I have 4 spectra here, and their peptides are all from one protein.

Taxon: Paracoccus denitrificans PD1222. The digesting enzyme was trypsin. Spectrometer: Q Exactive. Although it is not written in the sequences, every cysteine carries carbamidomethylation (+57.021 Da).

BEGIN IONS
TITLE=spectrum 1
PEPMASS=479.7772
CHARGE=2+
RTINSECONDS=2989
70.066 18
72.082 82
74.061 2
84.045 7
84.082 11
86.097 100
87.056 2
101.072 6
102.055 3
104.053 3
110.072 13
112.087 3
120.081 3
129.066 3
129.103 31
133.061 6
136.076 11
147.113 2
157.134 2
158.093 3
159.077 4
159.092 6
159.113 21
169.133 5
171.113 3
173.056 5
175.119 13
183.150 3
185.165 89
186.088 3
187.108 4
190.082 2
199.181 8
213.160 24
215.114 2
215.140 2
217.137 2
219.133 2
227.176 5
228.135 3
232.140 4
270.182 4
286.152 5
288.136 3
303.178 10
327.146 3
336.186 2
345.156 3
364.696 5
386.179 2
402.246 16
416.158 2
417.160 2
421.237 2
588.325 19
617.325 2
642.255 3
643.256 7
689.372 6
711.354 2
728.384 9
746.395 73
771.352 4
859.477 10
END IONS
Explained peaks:
ion	m/z
y1	175.12
y2	232.14
y3	303.18
y4	402.25
y5	588.33
y6	689.37
y7	746.40
y8	859.48
b2	213.16
b3	270.18
y1-17	158.09
y2-17	215.11
y3-17	286.15
y6-18^2+	336.19
y7-18	728.38
y7-18^2+	364.70
y8-18^2+	421.24
a2	185.17
AG-28 internal	101.07
AG internal	129.07
GT internal	159.08
LG internal	171.11
VAG internal	228.14
TW internal	288.14
GTW-18 internal	327.15
GTW internal	345.16
Imm-V	72.08
Imm-T	74.06
Imm-L/I	86.10
Imm-R-17	112.09
Imm-W	159.09
Putative peptide: VLGTWVAGR
Probability: 0.99

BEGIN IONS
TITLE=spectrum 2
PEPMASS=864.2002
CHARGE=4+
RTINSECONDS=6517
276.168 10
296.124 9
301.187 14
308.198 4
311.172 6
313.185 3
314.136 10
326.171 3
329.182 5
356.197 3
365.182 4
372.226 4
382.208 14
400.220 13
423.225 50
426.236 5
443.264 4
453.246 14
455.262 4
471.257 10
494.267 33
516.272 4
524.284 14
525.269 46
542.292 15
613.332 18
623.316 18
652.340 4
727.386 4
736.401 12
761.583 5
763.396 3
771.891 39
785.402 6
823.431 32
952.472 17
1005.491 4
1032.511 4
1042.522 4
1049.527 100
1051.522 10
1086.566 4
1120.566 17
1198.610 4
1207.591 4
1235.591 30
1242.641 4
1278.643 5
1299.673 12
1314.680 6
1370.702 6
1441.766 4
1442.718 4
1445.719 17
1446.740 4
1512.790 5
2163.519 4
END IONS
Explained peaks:
ion	m/z
y2	276.17
y4	494.27
y5	623.32
y6	736.40
y7	823.43
y8	952.47
y9	1049.53
y9^2+	525.27
y10	1120.57
y11	1235.59
y13	1445.72
y14^2+	771.89
y24^2+	1314.68
y31^3+	1042.52
b4	329.18
b5	400.22
b6	471.26
b7	542.29
b8	613.33
y9-17	1032.51
b4-18	311.17
b5-18	382.21
b6-18	453.25
b7-18	524.28
b9-18	652.34
b27-18^2+	1242.64
a4	301.19
a5	372.23
a6	443.26
PDT-18 internal	296.12
PPI internal	308.20
AGLA internal	313.19
PDT internal	314.14
PID internal	326.17
PPID internal	423.23
Putative peptide: SAGLAAAAGGVTTVIARPDTMPPIDAPESLEFATR
Probability: 0.99

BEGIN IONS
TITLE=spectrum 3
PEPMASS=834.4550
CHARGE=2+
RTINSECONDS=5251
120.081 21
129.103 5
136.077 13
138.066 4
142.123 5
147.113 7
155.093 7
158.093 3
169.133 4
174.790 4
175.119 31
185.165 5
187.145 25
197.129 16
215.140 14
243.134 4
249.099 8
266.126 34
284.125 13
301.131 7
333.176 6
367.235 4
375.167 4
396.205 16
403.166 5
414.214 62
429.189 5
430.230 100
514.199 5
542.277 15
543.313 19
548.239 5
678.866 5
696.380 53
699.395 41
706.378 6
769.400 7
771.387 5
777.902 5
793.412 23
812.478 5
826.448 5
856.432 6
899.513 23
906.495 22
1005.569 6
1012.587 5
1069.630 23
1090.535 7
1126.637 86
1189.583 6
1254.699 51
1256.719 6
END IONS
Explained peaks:
ion	m/z
y1	175.12
y5	699.40
y6	812.48
y7	899.51
y8	1012.59
y10	1126.64
y11	1254.70
y12^2+	696.38
b3	414.21
b4	542.28
b7	769.40
b8	856.43
y1-17	158.09
b3-18	396.21
HQ internal	266.13
YH internal	301.13
YHQ internal	429.19
Imm-Y	136.08
Putative peptide: LYHQGGLSLPQLWR
Probability: 0.99

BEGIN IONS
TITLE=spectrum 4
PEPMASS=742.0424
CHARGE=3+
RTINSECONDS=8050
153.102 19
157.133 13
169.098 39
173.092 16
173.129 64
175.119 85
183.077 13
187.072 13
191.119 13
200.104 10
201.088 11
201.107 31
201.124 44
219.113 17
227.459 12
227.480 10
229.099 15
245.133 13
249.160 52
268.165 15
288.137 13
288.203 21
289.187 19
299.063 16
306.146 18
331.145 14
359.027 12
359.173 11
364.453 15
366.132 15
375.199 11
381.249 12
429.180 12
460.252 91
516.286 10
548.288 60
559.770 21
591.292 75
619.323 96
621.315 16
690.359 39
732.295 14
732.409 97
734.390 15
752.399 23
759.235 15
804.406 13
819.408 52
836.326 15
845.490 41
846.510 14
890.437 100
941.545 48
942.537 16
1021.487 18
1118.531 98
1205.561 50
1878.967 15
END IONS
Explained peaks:
ion	m/z
y1	175.12
y4	460.25
y5	591.29
y6	690.36
y7	819.41
y8	890.44
y9	1021.49
y10	1118.53
y10^2+	559.77
y11	1205.56
b2	219.11
b3	306.15
b7	752.40
b3-18	288.14
b7-18	734.39
a2	191.12
PA internal	169.10
AE-28 internal	173.09
SL-28 internal	173.13
AE-18 internal	183.08
AE internal	201.09
PM-28 internal	201.11
SL internal	201.12
PM internal	229.10
GLP internal	268.17
LPAV internal	381.25
PMAE internal	429.18
Putative peptide: FASLYGLPAVSPMAEVMGLDR
Probability: 0.99

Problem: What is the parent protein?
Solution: Dihydroorotase (Pden_2554, A1B547).

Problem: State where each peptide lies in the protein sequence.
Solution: SAGLAAAAGGVTTVIARPDTMPPIDAPESLEFATR (75-109), FASLYGLPAVSPMAEVMGLDR (194-214), LYHQGGLSLPQLWR (336-349), VLGTWVAGR (408-416).

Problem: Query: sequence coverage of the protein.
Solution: That is 79 of 423 residues, so 19%.